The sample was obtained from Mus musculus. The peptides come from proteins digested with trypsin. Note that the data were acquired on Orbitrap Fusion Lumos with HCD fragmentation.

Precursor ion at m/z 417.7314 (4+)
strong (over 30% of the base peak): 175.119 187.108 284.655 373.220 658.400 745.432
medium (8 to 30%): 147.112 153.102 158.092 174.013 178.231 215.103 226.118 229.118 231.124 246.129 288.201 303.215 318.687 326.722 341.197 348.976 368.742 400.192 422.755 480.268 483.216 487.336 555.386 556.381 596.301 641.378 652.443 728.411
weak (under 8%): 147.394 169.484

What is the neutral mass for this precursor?
1666.896 Da, obtained as 4 × (m/z − 1.00728).

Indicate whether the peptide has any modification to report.
Yes, it has carbamidomethylation on C4.

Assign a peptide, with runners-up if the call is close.
GKHC[Carbamidomethyl]ILDVSGNAIKR (prob. 0.99)

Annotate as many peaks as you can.
m/z 175.119: y1 +R
m/z 303.215: y2 +K
m/z 487.336: y4 +AI
m/z 658.400: y6 +GN
m/z 745.432: y7 +S
m/z 373.220: y7++
m/z 422.755: y8++ +V
m/z 480.268: y9++ +D
m/z 483.216: b4
m/z 596.301: b5 +I
m/z 158.092: y1-NH3
m/z 641.378: y6-NH3
m/z 728.411: y7-NH3
m/z 187.108: int(VS)
m/z 215.103: int(DV)
m/z 229.118: int(LD)